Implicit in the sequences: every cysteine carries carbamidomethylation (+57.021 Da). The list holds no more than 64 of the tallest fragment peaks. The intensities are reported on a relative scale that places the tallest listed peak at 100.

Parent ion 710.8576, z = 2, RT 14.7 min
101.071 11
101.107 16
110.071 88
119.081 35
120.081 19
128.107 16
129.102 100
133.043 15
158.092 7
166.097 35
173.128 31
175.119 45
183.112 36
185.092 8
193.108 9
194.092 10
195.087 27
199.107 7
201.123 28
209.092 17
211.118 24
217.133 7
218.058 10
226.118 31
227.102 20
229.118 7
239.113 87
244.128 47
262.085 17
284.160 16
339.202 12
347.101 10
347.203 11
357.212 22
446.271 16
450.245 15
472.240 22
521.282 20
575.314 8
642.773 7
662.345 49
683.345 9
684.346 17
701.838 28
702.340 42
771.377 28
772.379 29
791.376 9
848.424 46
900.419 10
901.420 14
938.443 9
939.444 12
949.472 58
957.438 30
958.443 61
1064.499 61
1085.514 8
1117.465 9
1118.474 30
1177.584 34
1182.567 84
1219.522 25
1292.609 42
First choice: KDIDTWSEVTAR - 99%
Modified residues: none; Chemical formula: C61H97N17O22; Calculated monoisotopic mass: 1419.6994 Da; Matched intensity: 34%; Precursor neutral mass: 1419.701 Da
Fragment matches:
ion	m/z
y9	1064.50
y8	949.47
y6	662.35
b2	244.13
y7	848.42
y1	175.12
p-NH3++	702.34
y11	1292.61
y10	1177.58
b2-H2O	226.12
b3	357.21
b4	472.24
b2-NH3	227.10
a1	101.11
y4	446.27
b3-H2O	339.20
y3	347.20
y5	575.31
y1-NH3	158.09
Probably mixed in: VTTCGESYAGAFR, charge 2, m/z 709.82; its peaks: b2 201.12, y4 450.25, y5 521.28, y6 684.35, y7 771.38, y8 900.42, y9 957.44, y10 1117.47

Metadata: Conditions of this sample: organism: SEM1b microbial consortium (Ruminiclostridium thermocellum, Coprothermobacter proteolyticus, Methanothermobacter thermautotrophicus and others); material: cells from culture; medium: spruce cellulose medium; time: 18 h. Protease used: trypsin. The spectra come from Q Exactive, and fragmentation was by HCD.